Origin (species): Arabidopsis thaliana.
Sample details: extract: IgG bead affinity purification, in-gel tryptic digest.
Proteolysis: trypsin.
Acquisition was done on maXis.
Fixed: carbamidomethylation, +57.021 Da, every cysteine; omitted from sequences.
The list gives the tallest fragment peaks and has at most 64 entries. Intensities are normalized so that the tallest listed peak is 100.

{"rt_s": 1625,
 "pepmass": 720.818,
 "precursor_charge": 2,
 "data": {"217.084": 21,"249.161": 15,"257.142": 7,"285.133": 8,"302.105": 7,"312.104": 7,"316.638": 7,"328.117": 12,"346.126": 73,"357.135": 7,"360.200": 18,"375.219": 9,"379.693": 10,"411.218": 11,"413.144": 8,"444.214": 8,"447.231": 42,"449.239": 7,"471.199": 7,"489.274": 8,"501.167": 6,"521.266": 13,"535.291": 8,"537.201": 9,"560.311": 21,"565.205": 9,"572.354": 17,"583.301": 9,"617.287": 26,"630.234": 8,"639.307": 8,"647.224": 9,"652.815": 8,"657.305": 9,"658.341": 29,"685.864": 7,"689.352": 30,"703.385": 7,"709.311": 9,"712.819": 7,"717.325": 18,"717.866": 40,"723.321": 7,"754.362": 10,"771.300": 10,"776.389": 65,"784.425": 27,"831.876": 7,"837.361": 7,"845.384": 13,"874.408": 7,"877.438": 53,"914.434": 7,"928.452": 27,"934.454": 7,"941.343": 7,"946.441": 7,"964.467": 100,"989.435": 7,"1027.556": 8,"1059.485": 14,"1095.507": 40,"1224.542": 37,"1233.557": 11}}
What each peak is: 360.200 [y4], 447.231 [y5 +S], 560.311 [y6 +L], 689.352 [y7 +E], 776.389 [y8 +S], 877.438 [y9 +T], 964.467 [y10 +S], 1095.507 [y11 +M], 1224.542 [y12 +E], 217.084 [b2 +SE], 346.126 [b3 +E], 379.693 [y8-H2O²⁺], 328.117 [b3-H2O], 647.224 [b6-H2O]
First choice: SEEMSTSELSGGAR (confidence 0.99)
Chemical formula: C55H93N17O26S
Monoisotopic mass: 1439.6198 Da
Matched intensity: 49%
Bonds covered: 9 of 13
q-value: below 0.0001
Residues whose order the peaks leave open: S1-E2, G11-R14